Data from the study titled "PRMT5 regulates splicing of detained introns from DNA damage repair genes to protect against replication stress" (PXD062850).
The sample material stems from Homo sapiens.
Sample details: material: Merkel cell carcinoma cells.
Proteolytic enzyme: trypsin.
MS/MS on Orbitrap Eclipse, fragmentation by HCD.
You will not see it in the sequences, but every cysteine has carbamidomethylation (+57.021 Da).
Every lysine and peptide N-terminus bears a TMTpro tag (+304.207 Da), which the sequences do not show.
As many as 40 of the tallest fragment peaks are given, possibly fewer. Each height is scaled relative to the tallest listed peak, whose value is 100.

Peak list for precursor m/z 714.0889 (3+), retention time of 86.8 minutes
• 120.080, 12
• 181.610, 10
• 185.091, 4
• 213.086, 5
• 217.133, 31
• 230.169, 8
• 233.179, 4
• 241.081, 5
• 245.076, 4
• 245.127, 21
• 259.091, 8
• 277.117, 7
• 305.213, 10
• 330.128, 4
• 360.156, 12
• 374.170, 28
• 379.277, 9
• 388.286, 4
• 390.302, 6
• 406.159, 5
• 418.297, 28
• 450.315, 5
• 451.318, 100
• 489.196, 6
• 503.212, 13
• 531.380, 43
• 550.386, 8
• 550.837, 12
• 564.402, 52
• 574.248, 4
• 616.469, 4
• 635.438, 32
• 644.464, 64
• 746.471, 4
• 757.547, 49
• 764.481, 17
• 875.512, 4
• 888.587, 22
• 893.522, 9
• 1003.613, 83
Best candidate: LIILMDPFEEALK
Confidence in the match: near certain
Elemental formula: C88[13C]14H168N16[15N]4O26S | Calculated monoisotopic mass: 2139.2510 Da | Precursor error: -2.9 ppm | Explained intensity: 92% | Cleavages seen: 11 of 12 | Protein: Long-chain-fatty-acid--CoA ligase 6 (ACSL6, Q9UKU0) | Precursor neutral mass: 2139.245 Da
Peak labels: [(451.318, "y(1)"), (1003.613, "b(6)"), (644.464, "b(3)"), (564.402, "y(2)"), (757.547, "b(4)"), (531.380, "b(2)"), (635.438, "y(3)"), (217.133, "internal-PF-28"), (418.297, "b(1)"), (374.170, "internal-PFE"), (888.587, "b(5)"), (245.127, "internal-PF"), (764.481, "y(4)"), (503.212, "internal-PFEE"), (360.156, "internal-LMD"), (120.080, "Imm-F"), (305.213, "cleaved tag"), (893.522, "y(5)"), (259.091, "internal-EE"), (277.117, "internal-FE"), (390.302, "a(1)"), (489.196, "internal-DPFE"), (241.081, "internal-EE-18"), (406.159, "internal-FEE"), (213.086, "internal-DP"), (574.248, "internal-PFEEA"), (875.512, "y(5)-18"), (185.091, "internal-DP-28"), (746.471, "y(4)-18"), (330.128, "internal-EEA"), (616.469, "a(3)")]